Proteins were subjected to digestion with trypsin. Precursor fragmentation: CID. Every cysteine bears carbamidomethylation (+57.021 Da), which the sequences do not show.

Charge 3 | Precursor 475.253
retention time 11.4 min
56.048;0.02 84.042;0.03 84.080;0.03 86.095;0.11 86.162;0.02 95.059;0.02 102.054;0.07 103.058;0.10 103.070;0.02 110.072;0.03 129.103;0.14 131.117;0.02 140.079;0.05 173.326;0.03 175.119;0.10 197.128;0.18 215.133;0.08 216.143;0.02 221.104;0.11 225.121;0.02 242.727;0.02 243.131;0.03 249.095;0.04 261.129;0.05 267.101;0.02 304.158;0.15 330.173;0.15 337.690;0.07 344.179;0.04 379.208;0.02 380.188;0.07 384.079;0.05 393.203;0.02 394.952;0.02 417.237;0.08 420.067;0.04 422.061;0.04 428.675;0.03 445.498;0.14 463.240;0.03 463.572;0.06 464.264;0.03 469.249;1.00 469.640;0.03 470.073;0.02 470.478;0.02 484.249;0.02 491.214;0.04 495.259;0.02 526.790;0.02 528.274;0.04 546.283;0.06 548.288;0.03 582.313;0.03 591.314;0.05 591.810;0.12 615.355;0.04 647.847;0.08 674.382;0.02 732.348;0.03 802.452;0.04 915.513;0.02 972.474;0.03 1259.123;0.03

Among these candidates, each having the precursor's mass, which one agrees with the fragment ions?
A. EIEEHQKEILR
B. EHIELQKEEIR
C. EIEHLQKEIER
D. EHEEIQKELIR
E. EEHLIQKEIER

Option C: EIEHLQKEIER. Count the b and y ions that match: 5 for A, 8 for B, 11 for C, 2 for D and 8 for E.

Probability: 0.99
Assignments: y1 = 175.119; y2 = 304.158; y3 = 417.237; y4 = 546.283; y5 = 674.382; y5^2+ = 337.690; y6 = 802.452; y7 = 915.513; y8^2+ = 526.790; y9^2+ = 591.314; y10^2+ = 647.847; b2 = 243.131; y4-H2O = 528.274; y6-NH3^2+ = 393.203; y9-H2O^2+ = 582.313; b2-H2O = 225.121; b4-H2O = 491.214; b6-H2O = 732.348; b8-H2O^2+ = 495.259; a1 = 102.054; a2 = 215.133; a3 = 344.179; prec-H2O^3+ = 469.249; IEH internal = 380.188; E-H2O immonium = 84.042; K-NH3 immonium = 84.080; L/I immonium = 86.095; H immonium = 110.072